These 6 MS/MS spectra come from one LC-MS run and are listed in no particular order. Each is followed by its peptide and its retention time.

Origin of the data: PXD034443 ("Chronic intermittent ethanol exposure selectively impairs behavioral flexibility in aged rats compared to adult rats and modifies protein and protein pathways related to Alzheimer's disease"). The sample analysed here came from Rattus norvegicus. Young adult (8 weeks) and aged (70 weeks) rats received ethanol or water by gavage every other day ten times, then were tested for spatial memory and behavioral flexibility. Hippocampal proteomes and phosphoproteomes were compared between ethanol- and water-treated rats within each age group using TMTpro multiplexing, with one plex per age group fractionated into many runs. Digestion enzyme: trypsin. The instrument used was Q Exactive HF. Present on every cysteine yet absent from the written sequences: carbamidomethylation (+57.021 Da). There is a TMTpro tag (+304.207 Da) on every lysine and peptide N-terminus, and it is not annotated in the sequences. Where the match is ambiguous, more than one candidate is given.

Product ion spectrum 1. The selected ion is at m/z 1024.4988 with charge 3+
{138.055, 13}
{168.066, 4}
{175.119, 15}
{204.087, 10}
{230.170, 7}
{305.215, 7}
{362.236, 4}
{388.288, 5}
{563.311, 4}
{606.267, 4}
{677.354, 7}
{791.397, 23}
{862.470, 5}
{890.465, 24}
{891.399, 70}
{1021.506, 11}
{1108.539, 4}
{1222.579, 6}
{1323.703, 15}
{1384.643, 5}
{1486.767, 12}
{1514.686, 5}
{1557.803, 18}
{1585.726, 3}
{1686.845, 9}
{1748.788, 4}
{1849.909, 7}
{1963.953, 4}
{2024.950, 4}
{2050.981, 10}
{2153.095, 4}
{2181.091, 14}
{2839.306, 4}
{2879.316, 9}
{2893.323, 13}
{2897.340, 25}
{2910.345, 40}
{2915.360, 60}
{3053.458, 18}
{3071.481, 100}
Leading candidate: GSNNNVMSNYEAYKPSTGAMGDR (high)
Peak identities:
{138.055, 13} = none
{168.066, 4} = none
{175.119, 15} = y1
{204.087, 10} = none
{230.170, 7} = none
{305.215, 7} = whole tag
{362.236, 4} = b1
{388.288, 5} = none
{563.311, 4} = b3
{606.267, 4} = y6
{677.354, 7} = b4
{791.397, 23} = b5
{862.470, 5} = a6
{890.465, 24} = b6
{891.399, 70} = y9
{1021.506, 11} = b7
{1108.539, 4} = b8
{1222.579, 6} = b9
{1323.703, 15} = y10
{1384.643, 5} = none
{1486.767, 12} = y11
{1514.686, 5} = b11
{1557.803, 18} = y12
{1585.726, 3} = b12
{1686.845, 9} = y13
{1748.788, 4} = b13
{1849.909, 7} = y14
{1963.953, 4} = y15
{2024.950, 4} = none
{2050.981, 10} = y16
{2153.095, 4} = a14
{2181.091, 14} = b14
{2839.306, 4} = none
{2879.316, 9} = none
{2893.323, 13} = none
{2897.340, 25} = none
{2910.345, 40} = none
{2915.360, 60} = none
{3053.458, 18} = none
{3071.481, 100} = parent
Elution time: 63.9 minutes

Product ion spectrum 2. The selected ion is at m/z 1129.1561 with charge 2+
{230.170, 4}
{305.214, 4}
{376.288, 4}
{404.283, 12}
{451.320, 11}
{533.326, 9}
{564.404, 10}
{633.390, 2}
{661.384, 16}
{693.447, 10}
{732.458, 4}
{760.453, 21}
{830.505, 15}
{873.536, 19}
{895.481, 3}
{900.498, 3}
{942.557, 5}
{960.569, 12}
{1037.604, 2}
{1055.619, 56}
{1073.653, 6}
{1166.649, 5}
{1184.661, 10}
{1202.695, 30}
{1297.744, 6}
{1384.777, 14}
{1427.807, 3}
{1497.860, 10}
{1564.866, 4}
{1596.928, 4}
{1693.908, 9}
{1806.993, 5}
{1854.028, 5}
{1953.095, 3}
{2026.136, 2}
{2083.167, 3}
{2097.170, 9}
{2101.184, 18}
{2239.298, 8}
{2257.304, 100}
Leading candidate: VEQVLSLEPQHELK (high)
Peak identities:
{230.170, 4} = none
{305.214, 4} = whole tag
{376.288, 4} = a1
{404.283, 12} = b1
{451.320, 11} = y1
{533.326, 9} = b2
{564.404, 10} = y2
{633.390, 2} = a3
{661.384, 16} = b3
{693.447, 10} = y3
{732.458, 4} = a4
{760.453, 21} = b4
{830.505, 15} = y4
{873.536, 19} = b5
{895.481, 3} = b13-NH3^2
{900.498, 3} = none
{942.557, 5} = b6-H2O
{960.569, 12} = b6
{1037.604, 2} = y6-H2O
{1055.619, 56} = y6
{1073.653, 6} = b7
{1166.649, 5} = y7-H2O
{1184.661, 10} = y7
{1202.695, 30} = b8
{1297.744, 6} = y8
{1384.777, 14} = y9
{1427.807, 3} = b10
{1497.860, 10} = y10
{1564.866, 4} = b11
{1596.928, 4} = y11
{1693.908, 9} = b12
{1806.993, 5} = b13
{1854.028, 5} = y13
{1953.095, 3} = none
{2026.136, 2} = none
{2083.167, 3} = none
{2097.170, 9} = none
{2101.184, 18} = none
{2239.298, 8} = none
{2257.304, 100} = parent
Elution time: 80.7 minutes

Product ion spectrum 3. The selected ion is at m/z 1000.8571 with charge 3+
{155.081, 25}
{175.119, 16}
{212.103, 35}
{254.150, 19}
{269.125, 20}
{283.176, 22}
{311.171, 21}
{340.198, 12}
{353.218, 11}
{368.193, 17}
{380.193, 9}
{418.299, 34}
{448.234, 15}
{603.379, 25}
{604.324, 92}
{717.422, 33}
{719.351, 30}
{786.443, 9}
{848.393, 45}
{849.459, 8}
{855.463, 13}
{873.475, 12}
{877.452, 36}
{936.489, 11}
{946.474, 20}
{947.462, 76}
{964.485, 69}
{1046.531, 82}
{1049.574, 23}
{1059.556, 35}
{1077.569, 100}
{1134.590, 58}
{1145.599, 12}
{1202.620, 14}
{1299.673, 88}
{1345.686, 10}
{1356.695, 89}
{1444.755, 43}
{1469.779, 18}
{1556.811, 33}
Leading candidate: IGQNCSIGPNVSLGPGVVVEDGVCIR (high)
Peak identities:
{155.081, 25} = internal-GP
{175.119, 16} = y1
{212.103, 35} = internal-PN
{254.150, 19} = internal-PGV
{269.125, 20} = internal-GPN
{283.176, 22} = none
{311.171, 21} = internal-PNV
{340.198, 12} = none
{353.218, 11} = internal-PGVV
{368.193, 17} = internal-GPNV
{380.193, 9} = none
{418.299, 34} = b1
{448.234, 15} = y3
{603.379, 25} = b3
{604.324, 92} = y5
{717.422, 33} = b4
{719.351, 30} = y6
{786.443, 9} = none
{848.393, 45} = y7
{849.459, 8} = a5
{855.463, 13} = none
{873.475, 12} = none
{877.452, 36} = b5
{936.489, 11} = a6
{946.474, 20} = b6-H2O
{947.462, 76} = y8
{964.485, 69} = b6
{1046.531, 82} = y9
{1049.574, 23} = a7
{1059.556, 35} = b7-H2O
{1077.569, 100} = b7
{1134.590, 58} = b8
{1145.599, 12} = y10
{1202.620, 14} = y11
{1299.673, 88} = y12
{1345.686, 10} = b10
{1356.695, 89} = y13
{1444.755, 43} = b11
{1469.779, 18} = y14
{1556.811, 33} = y15
Elution time: 96.9 minutes

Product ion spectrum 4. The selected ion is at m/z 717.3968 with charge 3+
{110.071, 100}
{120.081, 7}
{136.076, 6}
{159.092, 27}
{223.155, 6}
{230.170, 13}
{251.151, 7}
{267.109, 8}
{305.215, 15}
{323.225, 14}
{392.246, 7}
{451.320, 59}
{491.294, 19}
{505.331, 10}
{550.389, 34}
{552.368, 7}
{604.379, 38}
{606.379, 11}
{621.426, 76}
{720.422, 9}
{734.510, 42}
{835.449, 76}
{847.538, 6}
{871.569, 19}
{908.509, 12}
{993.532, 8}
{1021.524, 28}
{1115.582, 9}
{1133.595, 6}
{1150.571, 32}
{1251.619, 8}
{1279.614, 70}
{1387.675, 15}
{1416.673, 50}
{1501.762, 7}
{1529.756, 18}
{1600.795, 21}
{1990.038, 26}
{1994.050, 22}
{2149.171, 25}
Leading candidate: SLTNDWEEHLAVK (high)
Peak identities:
{110.071, 100} = Imm-H
{120.081, 7} = none
{136.076, 6} = none
{159.092, 27} = Imm-W
{223.155, 6} = internal-HL-CO
{230.170, 13} = none
{251.151, 7} = internal-HL
{267.109, 8} = internal-EH
{305.215, 15} = whole tag
{323.225, 14} = none
{392.246, 7} = b1
{451.320, 59} = y1
{491.294, 19} = none
{505.331, 10} = b2
{550.389, 34} = y2
{552.368, 7} = none
{604.379, 38} = none
{606.379, 11} = b3
{621.426, 76} = y3
{720.422, 9} = b4
{734.510, 42} = y4
{835.449, 76} = b5
{847.538, 6} = none
{871.569, 19} = y5
{908.509, 12} = none
{993.532, 8} = a6
{1021.524, 28} = b6
{1115.582, 9} = none
{1133.595, 6} = none
{1150.571, 32} = b7
{1251.619, 8} = a8
{1279.614, 70} = b8
{1387.675, 15} = none
{1416.673, 50} = b9
{1501.762, 7} = a10
{1529.756, 18} = b10
{1600.795, 21} = b11
{1990.038, 26} = none
{1994.050, 22} = none
{2149.171, 25} = none
Elution time: 77.4 minutes

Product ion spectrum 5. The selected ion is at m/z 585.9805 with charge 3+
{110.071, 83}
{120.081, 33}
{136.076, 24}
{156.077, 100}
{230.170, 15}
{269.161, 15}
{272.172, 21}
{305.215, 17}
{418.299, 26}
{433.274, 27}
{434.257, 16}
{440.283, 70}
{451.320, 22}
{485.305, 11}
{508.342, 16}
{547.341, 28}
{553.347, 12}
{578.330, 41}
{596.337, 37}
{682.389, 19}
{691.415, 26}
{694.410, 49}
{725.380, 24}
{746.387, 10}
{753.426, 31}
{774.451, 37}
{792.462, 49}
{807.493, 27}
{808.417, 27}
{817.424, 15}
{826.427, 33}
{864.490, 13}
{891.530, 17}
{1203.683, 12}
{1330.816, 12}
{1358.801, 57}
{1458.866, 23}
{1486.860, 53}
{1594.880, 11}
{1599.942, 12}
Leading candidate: QYETLAEM(+15.99)VVPR (high)
Peak identities:
{110.071, 83} = none
{120.081, 33} = none
{136.076, 24} = Imm-Y
{156.077, 100} = none
{230.170, 15} = none
{269.161, 15} = none
{272.172, 21} = y2
{305.215, 17} = whole tag
{418.299, 26} = none
{433.274, 27} = b1
{434.257, 16} = none
{440.283, 70} = none
{451.320, 22} = none
{485.305, 11} = none
{508.342, 16} = none
{547.341, 28} = none
{553.347, 12} = y5-CH4SO
{578.330, 41} = b2-H2O
{596.337, 37} = b2
{682.389, 19} = y6-CH4SO
{691.415, 26} = none
{694.410, 49} = none
{725.380, 24} = b3
{746.387, 10} = y6
{753.426, 31} = y7-CH4SO
{774.451, 37} = none
{792.462, 49} = none
{807.493, 27} = none
{808.417, 27} = b4-H2O
{817.424, 15} = y7
{826.427, 33} = b4
{864.490, 13} = none
{891.530, 17} = none
{1203.683, 12} = none
{1330.816, 12} = none
{1358.801, 57} = none
{1458.866, 23} = none
{1486.860, 53} = none
{1594.880, 11} = none
{1599.942, 12} = none
Elution time: 80.2 minutes

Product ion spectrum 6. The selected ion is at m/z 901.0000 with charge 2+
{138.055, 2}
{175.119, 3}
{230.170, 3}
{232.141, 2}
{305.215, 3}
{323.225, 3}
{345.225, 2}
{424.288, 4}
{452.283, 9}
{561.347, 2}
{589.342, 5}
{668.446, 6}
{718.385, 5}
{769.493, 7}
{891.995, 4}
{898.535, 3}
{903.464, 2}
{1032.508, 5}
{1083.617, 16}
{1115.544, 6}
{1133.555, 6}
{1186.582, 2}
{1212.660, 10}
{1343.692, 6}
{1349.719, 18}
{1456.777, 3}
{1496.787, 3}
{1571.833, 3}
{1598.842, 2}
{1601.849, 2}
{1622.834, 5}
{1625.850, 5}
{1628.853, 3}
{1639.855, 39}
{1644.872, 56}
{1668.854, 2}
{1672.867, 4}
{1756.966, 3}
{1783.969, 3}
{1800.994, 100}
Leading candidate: FHEGQETPLLLGR (high)
Peak identities:
{138.055, 2} = none
{175.119, 3} = y1
{230.170, 3} = none
{232.141, 2} = y2
{305.215, 3} = whole tag
{323.225, 3} = none
{345.225, 2} = y3
{424.288, 4} = a1
{452.283, 9} = b1
{561.347, 2} = a2
{589.342, 5} = b2
{668.446, 6} = y6
{718.385, 5} = b3
{769.493, 7} = y7
{891.995, 4} = parent-H2O^2
{898.535, 3} = y8
{903.464, 2} = b5
{1032.508, 5} = b6
{1083.617, 16} = y10
{1115.544, 6} = b7-H2O
{1133.555, 6} = b7
{1186.582, 2} = none
{1212.660, 10} = y11
{1343.692, 6} = b9
{1349.719, 18} = y12
{1456.777, 3} = b10
{1496.787, 3} = none
{1571.833, 3} = none
{1598.842, 2} = none
{1601.849, 2} = none
{1622.834, 5} = none
{1625.850, 5} = none
{1628.853, 3} = none
{1639.855, 39} = none
{1644.872, 56} = none
{1668.854, 2} = none
{1672.867, 4} = none
{1756.966, 3} = none
{1783.969, 3} = none
{1800.994, 100} = parent
Elution time: 67.0 minutes